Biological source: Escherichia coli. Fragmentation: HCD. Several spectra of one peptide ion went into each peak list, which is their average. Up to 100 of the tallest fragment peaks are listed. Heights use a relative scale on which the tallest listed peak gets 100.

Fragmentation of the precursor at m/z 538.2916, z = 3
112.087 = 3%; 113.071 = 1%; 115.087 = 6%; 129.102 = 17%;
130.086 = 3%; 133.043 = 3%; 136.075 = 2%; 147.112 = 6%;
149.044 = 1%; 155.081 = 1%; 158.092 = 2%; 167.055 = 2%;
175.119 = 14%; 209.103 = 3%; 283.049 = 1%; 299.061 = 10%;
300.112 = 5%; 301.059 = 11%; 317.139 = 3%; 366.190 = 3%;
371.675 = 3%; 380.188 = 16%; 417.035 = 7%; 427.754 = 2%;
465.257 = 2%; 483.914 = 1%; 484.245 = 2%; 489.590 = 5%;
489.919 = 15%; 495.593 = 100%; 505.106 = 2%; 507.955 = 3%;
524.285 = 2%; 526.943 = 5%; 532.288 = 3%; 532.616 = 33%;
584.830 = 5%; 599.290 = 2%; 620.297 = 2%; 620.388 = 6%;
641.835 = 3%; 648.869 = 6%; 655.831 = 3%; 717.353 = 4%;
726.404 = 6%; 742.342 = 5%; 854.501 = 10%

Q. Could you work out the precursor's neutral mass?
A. Taking the proton mass 1.00728 off the m/z and then multiplying by 3 gives 1611.853 Da.

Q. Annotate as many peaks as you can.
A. [(147.112, "y1 +K"), (620.388, "y5"), (854.501, "y7 +PH"), (427.754, "y7^2"), (648.869, "y11^2"), (317.139, "b2 +C(+57.02)R"), (380.188, "b6^2"), (599.290, "b10^2"), (655.831, "b11^2 +L"), (129.102, "y1-H2O"), (130.086, "y1-NH3"), (300.112, "b2-NH3"), (742.342, "b6-NH3"), (371.675, "b6-NH3^2"), (133.043, "a1"), (532.288, "parent-H2O^3"), (532.616, "parent-NH3^3"), (112.087, "R-NH3 immonium")]

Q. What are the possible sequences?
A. C(+57.02)RQTGRPHGFLRK
Certainty: near certain, 99%

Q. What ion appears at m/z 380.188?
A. The peak at m/z 380.188 is the ion b6^2, which here means the first 6 residues (CRQTGR), charge 2+.

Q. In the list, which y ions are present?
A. y1, y5, y7 and y11.